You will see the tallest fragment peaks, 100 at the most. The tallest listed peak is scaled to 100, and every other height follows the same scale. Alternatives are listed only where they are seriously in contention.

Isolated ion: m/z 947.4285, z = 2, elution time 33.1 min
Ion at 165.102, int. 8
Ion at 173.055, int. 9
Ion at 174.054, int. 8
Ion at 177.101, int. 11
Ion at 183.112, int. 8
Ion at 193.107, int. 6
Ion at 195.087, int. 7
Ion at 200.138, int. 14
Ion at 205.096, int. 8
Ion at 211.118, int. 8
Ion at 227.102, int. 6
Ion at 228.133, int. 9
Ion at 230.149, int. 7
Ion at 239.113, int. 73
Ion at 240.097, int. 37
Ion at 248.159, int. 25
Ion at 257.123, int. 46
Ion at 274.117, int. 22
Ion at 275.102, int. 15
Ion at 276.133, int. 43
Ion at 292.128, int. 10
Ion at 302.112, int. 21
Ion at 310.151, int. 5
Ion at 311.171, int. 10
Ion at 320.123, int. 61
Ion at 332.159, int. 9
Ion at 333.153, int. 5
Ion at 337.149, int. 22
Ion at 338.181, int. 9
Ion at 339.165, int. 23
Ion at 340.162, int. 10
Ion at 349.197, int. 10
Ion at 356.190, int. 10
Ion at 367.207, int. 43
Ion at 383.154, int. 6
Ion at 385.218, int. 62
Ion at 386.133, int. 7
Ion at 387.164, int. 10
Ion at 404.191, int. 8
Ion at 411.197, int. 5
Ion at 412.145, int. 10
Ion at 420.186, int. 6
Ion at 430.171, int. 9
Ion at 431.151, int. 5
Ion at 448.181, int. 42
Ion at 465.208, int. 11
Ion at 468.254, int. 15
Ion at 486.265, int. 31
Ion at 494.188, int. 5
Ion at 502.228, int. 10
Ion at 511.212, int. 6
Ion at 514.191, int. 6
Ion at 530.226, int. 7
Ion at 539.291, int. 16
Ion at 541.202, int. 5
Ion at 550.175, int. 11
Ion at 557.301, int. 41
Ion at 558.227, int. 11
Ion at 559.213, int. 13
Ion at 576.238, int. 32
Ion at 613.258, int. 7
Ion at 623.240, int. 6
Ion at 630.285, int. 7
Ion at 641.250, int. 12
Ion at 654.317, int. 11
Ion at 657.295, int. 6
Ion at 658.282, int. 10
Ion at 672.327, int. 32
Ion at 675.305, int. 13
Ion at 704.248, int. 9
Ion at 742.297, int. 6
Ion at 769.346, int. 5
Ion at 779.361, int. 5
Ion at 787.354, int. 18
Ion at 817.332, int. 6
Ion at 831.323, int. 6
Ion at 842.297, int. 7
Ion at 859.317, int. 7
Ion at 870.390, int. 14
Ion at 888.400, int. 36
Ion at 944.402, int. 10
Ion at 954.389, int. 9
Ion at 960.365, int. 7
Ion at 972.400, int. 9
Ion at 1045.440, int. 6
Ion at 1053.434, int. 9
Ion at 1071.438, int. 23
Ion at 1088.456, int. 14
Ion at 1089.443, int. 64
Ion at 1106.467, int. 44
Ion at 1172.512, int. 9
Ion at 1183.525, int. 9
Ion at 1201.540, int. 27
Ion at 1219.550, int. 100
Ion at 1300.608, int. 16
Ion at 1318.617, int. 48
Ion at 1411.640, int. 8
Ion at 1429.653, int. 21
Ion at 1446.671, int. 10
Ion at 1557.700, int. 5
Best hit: DGFQQVIW[Dioxidation]TDDATHTK (90%)
Molecular formula: C82H120N22O30
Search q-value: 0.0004
Protein: Branched-chain-amino-acid aminotransferase (Fjoh_4770, A5FAK5)
Location: 215-230
Fragment annotation: 1219.550 y10; 239.113 int(TH); 1089.443 y9-NH3; 385.218 y3; 320.123 b3; 1318.617 y11; 257.123 int(QQ); 1106.467 y9; 276.133 int(FQ); 367.207 y3-H2O; 448.181 b4; 557.301 y5; 888.400 y8; 576.238 b5; 672.327 y6; 486.265 y4; 1201.540 y10-H2O; 248.159 y2; 1429.653 y12-NH3; 302.112 b3-H2O; 787.354 y7; 1300.608 y11-H2O; 539.291 y5-H2O; 468.254 y4-H2O; 1088.456 y9-H2O; 870.390 y8-H2O; 200.138 int(QV-CO); 559.213 b5-NH3; 675.305 b6; 177.101 int(GF-CO); 550.175 int(W[Dioxidation]TDD); 558.227 b5-H2O; 654.317 y6-H2O; 1446.671 y12; 356.190 int(QQV); 658.282 b6-NH3; 340.162 int(THT); 292.128 a3; 332.159 int(IW[Dioxidation]); 228.133 int(QV); 173.055 b2; 430.171 b4-H2O; 404.191 int(FQQ); 211.118 int(TH-CO); 205.096 int(GF); 230.149 y2-H2O; 657.295 b6-H2O; 420.186 a4; 333.153 int(GFQ); 310.151 int(ATH); 1557.700 y13-NH3; 769.346 y7-H2O; 779.361 y13-NH3++; 411.197 int(ATHT); 431.151 b4-NH3

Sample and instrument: Species of origin: Flavobacterium johnsoniae UW101. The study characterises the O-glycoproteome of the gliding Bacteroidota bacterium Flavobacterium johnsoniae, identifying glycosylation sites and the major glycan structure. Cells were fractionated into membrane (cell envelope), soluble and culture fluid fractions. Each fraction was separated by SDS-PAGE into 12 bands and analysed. The sample: strain: UW101; material: soluble fraction; extract: SDS-PAGE gel bands, trypsin digest. Proteins were cut into peptides with trypsin. Data were collected on Orbitrap Fusion Lumos.